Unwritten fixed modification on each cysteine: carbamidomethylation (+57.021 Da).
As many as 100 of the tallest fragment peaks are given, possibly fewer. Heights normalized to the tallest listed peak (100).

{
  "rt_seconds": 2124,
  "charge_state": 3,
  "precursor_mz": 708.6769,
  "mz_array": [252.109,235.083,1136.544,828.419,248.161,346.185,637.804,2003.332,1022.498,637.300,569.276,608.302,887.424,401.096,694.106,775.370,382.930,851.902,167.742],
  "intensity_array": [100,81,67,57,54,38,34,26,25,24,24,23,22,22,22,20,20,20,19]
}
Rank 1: NHVAGQMLHGGGSK(prop)FNSGNR, very low
Annotated peaks: 235.083 [b(2)-NH3], 252.109 [b(2)], 346.185 [y(3)], 637.300 [y(12)²⁺], 637.804 [y(12)²⁺ iso1], 851.902 [y(16)²⁺], 887.424 [y(17)²⁺], 1022.498 [y(9)], 1136.544 [y(11)]

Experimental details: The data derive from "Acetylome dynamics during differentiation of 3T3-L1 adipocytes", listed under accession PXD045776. Sample from Mus musculus. Recorded for this sample: strain: 3T3-L1; material: differentiating adipocyte cells; extract: acetyl-lysine peptide immunoaffinity enrichment. Peptides were generated by digestion with trypsin. Tandem mass spectra were obtained on Q Exactive HF.